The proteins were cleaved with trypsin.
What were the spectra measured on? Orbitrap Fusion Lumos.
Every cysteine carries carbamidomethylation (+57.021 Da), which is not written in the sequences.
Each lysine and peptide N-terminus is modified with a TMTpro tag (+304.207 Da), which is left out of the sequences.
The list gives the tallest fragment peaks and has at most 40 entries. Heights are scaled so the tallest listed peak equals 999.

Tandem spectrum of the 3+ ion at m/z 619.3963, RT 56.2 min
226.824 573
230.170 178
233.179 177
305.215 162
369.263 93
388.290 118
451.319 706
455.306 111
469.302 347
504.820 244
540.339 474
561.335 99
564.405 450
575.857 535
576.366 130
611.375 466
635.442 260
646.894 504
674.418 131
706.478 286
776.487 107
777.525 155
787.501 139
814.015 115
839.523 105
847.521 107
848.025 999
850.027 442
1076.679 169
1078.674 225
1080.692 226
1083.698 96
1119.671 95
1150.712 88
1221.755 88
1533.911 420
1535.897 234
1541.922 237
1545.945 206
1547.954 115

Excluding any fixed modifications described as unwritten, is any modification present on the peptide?
No, none.

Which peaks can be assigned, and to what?
- 451.319: y1 +K
- 564.405: y2 +L
- 635.442: y3 +A
- 706.478: y4 +A
- 1119.671: y9
- 369.263: b1++ +K
- 469.302: b3++ +AE
- 504.820: b4++ +A
- 540.339: b5++ +A
- 1150.712: b6 +A
- 575.857: b6++
- 1221.755: b7 +A
- 611.375: b7++
- 646.894: b8++ +A
- 305.215: tag ion

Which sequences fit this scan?
KAEAAAAALK
Confidence in the match: high, 99%

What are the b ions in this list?
b1, b3, b4, b5, b6, b7 and b8.